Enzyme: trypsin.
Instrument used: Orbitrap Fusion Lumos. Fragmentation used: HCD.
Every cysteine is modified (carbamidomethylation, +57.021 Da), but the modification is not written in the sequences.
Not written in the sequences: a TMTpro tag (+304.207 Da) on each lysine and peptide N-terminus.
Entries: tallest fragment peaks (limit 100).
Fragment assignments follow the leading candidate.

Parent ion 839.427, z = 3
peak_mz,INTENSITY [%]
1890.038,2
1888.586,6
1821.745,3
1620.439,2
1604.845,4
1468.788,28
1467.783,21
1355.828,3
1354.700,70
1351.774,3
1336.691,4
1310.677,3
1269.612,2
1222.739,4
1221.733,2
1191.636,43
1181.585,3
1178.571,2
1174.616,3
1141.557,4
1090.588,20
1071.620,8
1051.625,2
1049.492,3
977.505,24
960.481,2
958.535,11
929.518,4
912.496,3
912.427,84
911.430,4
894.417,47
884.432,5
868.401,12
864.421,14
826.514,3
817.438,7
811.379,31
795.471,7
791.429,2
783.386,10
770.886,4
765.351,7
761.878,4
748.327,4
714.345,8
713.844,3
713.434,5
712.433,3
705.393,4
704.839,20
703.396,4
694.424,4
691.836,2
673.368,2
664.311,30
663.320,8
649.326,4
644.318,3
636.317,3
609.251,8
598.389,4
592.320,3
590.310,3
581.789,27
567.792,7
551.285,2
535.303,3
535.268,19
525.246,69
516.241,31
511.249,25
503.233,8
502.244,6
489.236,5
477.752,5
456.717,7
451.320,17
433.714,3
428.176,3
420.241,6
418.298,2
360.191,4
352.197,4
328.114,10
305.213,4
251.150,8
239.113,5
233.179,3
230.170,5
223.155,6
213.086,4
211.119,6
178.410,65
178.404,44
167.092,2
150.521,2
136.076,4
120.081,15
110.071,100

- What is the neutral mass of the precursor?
  By the relation M = (m/z − 1.00728) × 3, M is 2515.259 Da.

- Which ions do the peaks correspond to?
  y5 609.25; y6 765.35; y7 864.42; y8 977.51; y9 1090.59; y10 1191.64; y11 1354.70; y12 1467.78; y13 1604.85; b1 420.24; b2 535.27; b3 664.31; b4 811.38; b5 912.43; b6 1049.49; b6++ 525.25; b7++ 581.79; b8++ 663.32; b9++ 713.84; y6-NH3 748.33; y8-NH3 960.48; y10-NH3 1174.62; y11-H2O 1336.69; b5-H2O 894.42; b6-H2O++ 516.24; b9-H2O++ 704.84; a3 636.32; a4 783.39; a5 884.43; int(TH-CO) 211.12; int(PD) 213.09; int(HL-CO) 223.16; int(TH) 239.11; int(HL) 251.15; int(THL) 352.20; int(PDNT) 428.18; H immonium 110.07; F immonium 120.08; Y immonium 136.08; tag ion 305.21; y12 isotope 1468.79

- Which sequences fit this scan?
  DDEFTHLYTLIVRPDNTY (confidence 99%)